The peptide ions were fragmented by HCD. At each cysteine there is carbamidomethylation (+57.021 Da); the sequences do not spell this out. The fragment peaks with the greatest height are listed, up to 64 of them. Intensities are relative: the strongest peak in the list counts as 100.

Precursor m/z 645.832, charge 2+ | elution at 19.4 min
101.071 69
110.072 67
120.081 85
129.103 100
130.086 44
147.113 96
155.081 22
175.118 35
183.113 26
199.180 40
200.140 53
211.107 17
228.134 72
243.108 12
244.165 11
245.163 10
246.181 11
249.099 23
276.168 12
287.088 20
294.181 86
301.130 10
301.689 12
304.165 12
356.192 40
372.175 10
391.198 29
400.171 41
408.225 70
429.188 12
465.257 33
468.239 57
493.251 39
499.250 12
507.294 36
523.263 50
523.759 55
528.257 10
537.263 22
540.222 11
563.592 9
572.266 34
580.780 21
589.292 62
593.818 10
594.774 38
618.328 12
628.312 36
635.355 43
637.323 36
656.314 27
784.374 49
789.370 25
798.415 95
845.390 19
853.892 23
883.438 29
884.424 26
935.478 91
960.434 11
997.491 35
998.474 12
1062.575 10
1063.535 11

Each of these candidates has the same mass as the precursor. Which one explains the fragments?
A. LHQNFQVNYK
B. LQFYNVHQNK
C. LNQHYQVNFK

Candidate C, LNQHYQVNFK.

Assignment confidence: secure
Fragment matches: 101.071 is Q immonium, 110.072 is H immonium, 120.081 is F immonium, 129.103 is y1-18, 130.086 is y1-17, 147.113 is y1, 200.140 is a2, 211.107 is b2-17, 228.134 is b2, 243.108 is int. NQ, 276.168 is y2-18, 294.181 is y2, 301.130 is int. HY, 356.192 is b3, 391.198 is y3-17, 408.225 is y3, 429.188 is int. QHY, 465.257 is a4, 468.239 is y7(2+), 493.251 is b4, 499.250 is b8(2+), 507.294 is y4, 523.759 is y8-17(2+), 528.257 is int. HYQV, 580.780 is y9-17(2+), 589.292 is y9(2+), 618.328 is y5-17, 635.355 is y5, 637.323 is parent-17(2+), 656.314 is b5, 784.374 is b6, 798.415 is y6, 883.438 is b7, 935.478 is y7, 997.491 is b8, 1063.535 is y8